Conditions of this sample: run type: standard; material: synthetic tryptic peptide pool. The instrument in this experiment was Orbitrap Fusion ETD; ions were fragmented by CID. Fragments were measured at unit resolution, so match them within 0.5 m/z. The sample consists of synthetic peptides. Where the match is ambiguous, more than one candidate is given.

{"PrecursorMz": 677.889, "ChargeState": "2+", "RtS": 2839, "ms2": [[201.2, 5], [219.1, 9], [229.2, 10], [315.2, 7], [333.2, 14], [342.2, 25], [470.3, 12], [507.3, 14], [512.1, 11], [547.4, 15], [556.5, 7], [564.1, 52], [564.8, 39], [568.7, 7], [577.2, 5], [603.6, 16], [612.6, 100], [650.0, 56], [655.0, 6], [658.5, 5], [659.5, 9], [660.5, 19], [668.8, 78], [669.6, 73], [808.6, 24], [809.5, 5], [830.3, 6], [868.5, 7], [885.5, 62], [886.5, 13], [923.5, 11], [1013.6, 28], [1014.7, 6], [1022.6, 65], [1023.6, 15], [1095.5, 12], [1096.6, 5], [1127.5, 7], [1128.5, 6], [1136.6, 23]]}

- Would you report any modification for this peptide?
  No reportable modification.

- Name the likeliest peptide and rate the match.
  DLLKPIQDVNSL (prob. 0.99)

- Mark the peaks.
  219.1 -> y2 | 229.2 -> b2 | 315.2 -> y3-H2O | 333.2 -> y3 | 342.2 -> b3 | 470.3 -> b4 | 507.3 -> y9²⁺ | 512.1 -> b9²⁺ | 547.4 -> y5 | 564.1 -> y10²⁺ | 612.6 -> b11²⁺ | 668.8 -> precursor-H2O²⁺ | 808.6 -> b7 | 809.5 -> b7 isotope | 868.5 -> y8-NH3 | 885.5 -> y8 | 886.5 -> y8 isotope | 923.5 -> b8 | 1013.6 -> y9 | 1014.7 -> y9 isotope | 1022.6 -> b9 | 1023.6 -> b9 isotope | 1136.6 -> b10

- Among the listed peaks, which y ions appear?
  y2, y3, y5, y8, y9 and y10.

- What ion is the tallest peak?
  m/z 612.6 = b11²⁺; the first 11 residues (DLLKPIQDVNS), charge 2+.

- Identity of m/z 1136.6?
  Assignment for m/z 1136.6: b10, i.e. the first 10 residues (DLLKPIQDVN), charge 1+.

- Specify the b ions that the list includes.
  b2, b3, b4, b7, b8, b9, b10 and b11.